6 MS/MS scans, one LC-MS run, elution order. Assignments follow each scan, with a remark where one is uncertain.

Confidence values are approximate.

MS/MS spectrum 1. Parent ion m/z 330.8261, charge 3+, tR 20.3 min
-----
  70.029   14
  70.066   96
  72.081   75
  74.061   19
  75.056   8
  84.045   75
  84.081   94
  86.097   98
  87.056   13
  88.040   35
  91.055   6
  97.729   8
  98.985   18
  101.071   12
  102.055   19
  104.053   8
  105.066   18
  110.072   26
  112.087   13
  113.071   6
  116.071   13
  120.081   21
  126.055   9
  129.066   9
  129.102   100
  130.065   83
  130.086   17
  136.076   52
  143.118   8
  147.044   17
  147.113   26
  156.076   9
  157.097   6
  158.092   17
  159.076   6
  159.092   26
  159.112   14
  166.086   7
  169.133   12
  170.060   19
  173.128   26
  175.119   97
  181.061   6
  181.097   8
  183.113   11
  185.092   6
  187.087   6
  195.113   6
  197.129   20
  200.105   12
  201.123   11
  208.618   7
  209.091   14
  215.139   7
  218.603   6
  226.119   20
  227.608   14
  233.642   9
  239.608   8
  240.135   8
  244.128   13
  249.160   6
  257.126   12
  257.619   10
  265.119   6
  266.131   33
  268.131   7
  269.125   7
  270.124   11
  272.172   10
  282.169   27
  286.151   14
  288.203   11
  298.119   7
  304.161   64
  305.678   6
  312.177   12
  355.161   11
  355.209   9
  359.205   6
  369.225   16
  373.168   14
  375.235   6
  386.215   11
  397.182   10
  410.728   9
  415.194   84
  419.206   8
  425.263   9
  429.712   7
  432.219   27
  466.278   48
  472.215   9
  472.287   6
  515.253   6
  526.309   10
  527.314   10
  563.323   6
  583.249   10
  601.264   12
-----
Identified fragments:
  74.061 y1²⁺
  84.045 immonium E-H2O
  84.081 immonium K-NH3
  87.056 immonium N
  101.071 a1
  102.055 immonium E
  129.102 y1-H2O
  130.086 y1-NH3
  147.113 y1
  159.092 immonium W
  187.087 y3-NH3²⁺
  244.128 y2-NH3
  257.126 b2
  373.168 y3-NH3
  397.182 b4-H2O
  415.194 b4
  601.264 b5
Matches:
1) QQSAWENK, 50%
2) DKEWQER, 5%
Observed mass: 989.456 Da

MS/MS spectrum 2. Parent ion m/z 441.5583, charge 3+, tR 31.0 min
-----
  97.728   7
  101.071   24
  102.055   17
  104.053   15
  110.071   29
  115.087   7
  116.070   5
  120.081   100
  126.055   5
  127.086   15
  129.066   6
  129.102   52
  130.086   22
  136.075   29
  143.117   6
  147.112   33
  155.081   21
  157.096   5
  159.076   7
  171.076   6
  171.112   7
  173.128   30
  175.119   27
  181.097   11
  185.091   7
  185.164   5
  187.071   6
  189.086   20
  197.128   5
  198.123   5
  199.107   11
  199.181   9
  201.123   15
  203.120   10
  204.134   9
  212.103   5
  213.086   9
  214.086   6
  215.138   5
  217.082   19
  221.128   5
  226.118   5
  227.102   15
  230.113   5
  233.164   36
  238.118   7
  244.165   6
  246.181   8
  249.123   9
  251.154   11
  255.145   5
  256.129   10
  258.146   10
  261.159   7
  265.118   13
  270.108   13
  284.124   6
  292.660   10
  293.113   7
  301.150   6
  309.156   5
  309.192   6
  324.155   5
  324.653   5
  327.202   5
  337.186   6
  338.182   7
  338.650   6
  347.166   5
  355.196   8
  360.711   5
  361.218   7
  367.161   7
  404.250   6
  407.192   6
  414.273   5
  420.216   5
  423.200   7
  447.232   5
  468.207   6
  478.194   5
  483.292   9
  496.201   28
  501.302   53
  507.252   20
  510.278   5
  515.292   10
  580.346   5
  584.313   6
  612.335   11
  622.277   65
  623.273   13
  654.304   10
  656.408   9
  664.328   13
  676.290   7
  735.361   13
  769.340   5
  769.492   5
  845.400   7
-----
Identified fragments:
  101.071 immonium Q
  102.055 immonium E
  127.086 a2
  129.102 y1-H2O
  130.086 y1-NH3
  147.112 y1
  155.081 b2
  238.118 int(PGT-H2O)
  246.181 y2
  251.154 y5²⁺
  256.129 int(PGT)
  258.146 int(GTV)
  270.108 b3
  324.155 int(PEP)
  355.196 int(PGTV)
  367.161 b4
  404.250 y4
  468.207 a5
  478.194 b5-H2O
  483.292 y5-H2O
  496.201 b5
  501.302 y5
  612.335 y6-NH3
  676.290 b7-H2O
Matches:
1) GPDPEPTQPGTVK, 99%
Molecular formula: C57H91N15O21
Calculated mass: 1321.6514 Da
Mass error: +1.3 ppm
Observed mass: 1321.653 Da
Order taken from the database: G1-P2, P6-Q8, G10-T11

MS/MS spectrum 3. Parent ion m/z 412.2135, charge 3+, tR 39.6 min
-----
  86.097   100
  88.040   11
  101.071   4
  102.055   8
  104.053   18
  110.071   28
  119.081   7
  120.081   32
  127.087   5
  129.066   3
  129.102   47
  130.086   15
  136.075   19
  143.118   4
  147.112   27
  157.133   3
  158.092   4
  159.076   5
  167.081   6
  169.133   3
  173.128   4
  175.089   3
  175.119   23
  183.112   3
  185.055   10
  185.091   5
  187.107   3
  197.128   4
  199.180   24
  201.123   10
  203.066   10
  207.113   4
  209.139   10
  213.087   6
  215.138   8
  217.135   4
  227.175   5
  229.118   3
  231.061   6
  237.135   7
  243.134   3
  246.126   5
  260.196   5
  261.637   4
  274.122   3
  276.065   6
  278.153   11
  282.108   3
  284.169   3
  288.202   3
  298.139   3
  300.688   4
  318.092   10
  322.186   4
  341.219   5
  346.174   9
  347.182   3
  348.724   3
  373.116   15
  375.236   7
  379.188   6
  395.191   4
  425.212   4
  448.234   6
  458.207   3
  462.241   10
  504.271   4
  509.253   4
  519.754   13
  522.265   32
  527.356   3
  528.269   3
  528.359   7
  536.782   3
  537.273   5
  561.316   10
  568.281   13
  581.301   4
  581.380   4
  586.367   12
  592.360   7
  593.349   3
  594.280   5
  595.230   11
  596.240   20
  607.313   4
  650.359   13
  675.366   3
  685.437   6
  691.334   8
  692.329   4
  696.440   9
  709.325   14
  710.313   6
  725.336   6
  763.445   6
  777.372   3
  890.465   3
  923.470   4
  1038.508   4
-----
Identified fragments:
  86.097 immonium L/I
  88.040 immonium D
  136.075 immonium Y
  158.092 y1-NH3
  169.133 a2
  175.119 y1
  197.128 b2
  261.637 y4²⁺
  373.116 int(PDC[Carbamidomethyl])
  379.188 y9³⁺
  425.212 y3
  462.241 y7²⁺
  519.754 y8²⁺
  522.265 y4
  568.281 y9²⁺
  650.359 y5
  763.445 y6
  923.470 y7
  1038.508 y8
Matches:
1) VPDC[Carbamidomethyl]IKPSYR, 99%
Molecular formula: C54H87N15O16S
Calculated mass: 1233.6176 Da
Mass error: +0.9 ppm
Observed mass: 1233.619 Da
Order taken from the database: S8-Y9

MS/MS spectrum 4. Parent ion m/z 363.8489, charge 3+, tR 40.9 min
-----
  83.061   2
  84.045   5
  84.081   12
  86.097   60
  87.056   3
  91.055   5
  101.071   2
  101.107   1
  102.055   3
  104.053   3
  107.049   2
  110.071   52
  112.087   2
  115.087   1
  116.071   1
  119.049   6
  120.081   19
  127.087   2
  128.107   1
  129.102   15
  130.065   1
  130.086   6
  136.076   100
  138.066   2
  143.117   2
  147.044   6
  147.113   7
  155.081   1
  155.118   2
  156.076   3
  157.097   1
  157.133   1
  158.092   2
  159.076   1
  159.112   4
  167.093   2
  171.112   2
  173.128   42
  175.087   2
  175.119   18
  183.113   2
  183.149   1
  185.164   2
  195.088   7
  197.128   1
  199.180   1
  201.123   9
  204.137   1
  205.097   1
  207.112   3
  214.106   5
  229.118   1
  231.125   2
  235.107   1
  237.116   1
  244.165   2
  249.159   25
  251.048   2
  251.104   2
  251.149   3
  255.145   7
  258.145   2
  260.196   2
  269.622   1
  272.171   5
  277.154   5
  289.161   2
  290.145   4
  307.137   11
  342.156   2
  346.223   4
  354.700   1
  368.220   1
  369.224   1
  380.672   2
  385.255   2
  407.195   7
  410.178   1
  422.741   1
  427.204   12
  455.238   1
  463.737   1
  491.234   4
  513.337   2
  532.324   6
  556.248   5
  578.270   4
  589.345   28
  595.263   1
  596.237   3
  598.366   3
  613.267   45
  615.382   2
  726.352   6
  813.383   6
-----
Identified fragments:
  84.045 immonium E-H2O
  86.097 immonium L/I
  102.055 immonium E
  110.071 immonium H
  112.087 immonium R-NH3
  136.076 immonium Y
  143.117 int(LG-CO)
  158.092 y1-NH3
  171.112 int(LG)
  173.128 int(LS-CO)
  175.119 y1
  183.113 int(LS-H2O)
  201.123 int(LS)
  214.106 y3²⁺
  249.159 a2
  258.145 int(SLG)
  269.622 y4-H2O²⁺
  277.154 b2
  290.145 y2
  307.137 y5²⁺
  407.195 y7²⁺
  410.178 y3-NH3
  427.204 y3
  463.737 y8²⁺
  556.248 y4
  595.263 y5-H2O
  596.237 y5-NH3
  613.267 y5
  726.352 y6
  813.383 y7
Matches:
1) YLSLGEHDR, 99%
Molecular formula: C47H72N14O16
Calculated mass: 1088.5251 Da
Mass error: -0.2 ppm
Observed mass: 1088.525 Da
Order taken from the database: none

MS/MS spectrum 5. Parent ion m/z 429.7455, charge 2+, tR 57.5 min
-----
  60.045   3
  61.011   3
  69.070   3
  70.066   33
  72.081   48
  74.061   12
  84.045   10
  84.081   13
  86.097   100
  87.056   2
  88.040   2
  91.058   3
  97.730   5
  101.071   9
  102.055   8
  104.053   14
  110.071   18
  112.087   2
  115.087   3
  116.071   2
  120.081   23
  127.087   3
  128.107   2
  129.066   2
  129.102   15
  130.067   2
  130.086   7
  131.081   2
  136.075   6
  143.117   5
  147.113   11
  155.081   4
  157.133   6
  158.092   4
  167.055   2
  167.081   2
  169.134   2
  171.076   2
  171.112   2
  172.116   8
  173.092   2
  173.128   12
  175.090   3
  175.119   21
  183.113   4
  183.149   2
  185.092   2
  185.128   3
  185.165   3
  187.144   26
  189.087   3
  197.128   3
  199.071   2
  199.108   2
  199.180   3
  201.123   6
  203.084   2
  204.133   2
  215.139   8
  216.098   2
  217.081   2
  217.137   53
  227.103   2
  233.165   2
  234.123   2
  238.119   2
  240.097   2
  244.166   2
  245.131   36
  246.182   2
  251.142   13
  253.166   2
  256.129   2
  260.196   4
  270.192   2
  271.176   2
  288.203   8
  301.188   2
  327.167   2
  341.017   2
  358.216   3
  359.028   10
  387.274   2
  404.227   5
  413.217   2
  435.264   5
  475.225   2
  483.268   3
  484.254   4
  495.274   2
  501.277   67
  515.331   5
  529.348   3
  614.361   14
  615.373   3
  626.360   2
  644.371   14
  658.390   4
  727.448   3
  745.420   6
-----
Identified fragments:
  60.045 immonium S
  70.066 immonium P
  86.097 immonium L/I
  104.053 immonium M
  112.087 immonium R-NH3
  158.092 y1-NH3
  167.081 int(PS-H2O)
  175.119 y1
  185.092 int(PS)
  217.137 a2
  238.119 int(PSA-H2O)
  245.131 b2
  251.142 y5²⁺
  256.129 int(PSA)
  327.167 int(PSAA)
  358.216 b3
  404.227 y4
  483.268 y5-H2O
  484.254 y5-NH3
  501.277 y5
  614.361 y6
  727.448 y7
Matches:
1) MLIPSAAR, 99%
Molecular formula: C37H67N11O10S
Calculated mass: 857.4793 Da
Mass error: -3.3 ppm
Observed mass: 857.476 Da
Order taken from the database: S5-A7

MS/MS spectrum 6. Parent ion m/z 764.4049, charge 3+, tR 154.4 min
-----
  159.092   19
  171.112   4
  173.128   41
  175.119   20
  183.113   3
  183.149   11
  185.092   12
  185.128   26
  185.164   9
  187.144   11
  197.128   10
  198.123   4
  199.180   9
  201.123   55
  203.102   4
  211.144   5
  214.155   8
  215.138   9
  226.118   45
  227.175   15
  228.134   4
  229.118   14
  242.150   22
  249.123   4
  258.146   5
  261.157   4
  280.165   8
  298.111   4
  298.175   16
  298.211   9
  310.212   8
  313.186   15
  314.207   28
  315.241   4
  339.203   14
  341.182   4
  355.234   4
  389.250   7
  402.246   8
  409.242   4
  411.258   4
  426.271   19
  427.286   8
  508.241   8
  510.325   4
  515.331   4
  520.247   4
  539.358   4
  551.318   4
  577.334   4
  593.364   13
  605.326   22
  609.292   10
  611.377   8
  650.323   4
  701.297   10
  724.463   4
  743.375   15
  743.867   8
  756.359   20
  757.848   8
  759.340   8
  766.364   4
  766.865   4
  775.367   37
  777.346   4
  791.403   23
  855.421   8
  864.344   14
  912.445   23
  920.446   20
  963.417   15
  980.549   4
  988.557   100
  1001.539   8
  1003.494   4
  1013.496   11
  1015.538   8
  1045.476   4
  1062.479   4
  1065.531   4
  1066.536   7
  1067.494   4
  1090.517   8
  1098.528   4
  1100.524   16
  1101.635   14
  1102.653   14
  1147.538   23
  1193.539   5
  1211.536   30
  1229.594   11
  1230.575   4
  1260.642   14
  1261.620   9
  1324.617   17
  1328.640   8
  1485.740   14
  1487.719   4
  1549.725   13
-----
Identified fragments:
  159.092 immonium W
  173.128 a2
  175.119 y1
  183.113 b2-H2O
  201.123 b2
  258.146 int(IGS)
  314.207 b3
  339.203 int(IPQ)
  389.250 y3
  427.286 b4
  510.325 b5-H2O
  605.326 y5
  611.377 b6-H2O
  724.463 b7-H2O
  766.364 y13-H2O²⁺
  766.865 y13-H2O²⁺ iso1
  775.367 y13²⁺
  791.403 y6
  920.446 y7
  1090.517 y9-CH4SO
  1147.538 y10-CH4SO
  1211.536 y10
  1324.617 y11
  1549.725 y13
Matches:
1) SLLLTTIPQIGSM[Oxidation]EWSETLR, 99%
Molecular formula: C101H167N25O33S
Calculated mass: 2290.1879 Da
Mass error: +2.2 ppm
Observed mass: 2290.193 Da
Order taken from the database: S1-L2, T5-I7, P8-Q9, G11-M13, S16-E17, T18-L19

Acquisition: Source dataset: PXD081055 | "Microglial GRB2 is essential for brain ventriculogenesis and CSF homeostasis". This sample is of Mus musculus origin. Experimental condition: material: whole brain; genotype: wild type (Grb2 fl/fl control). The peptides result from digestion with trypsin. The instrument in this experiment was Q Exactive Plus; ions were fragmented by HCD.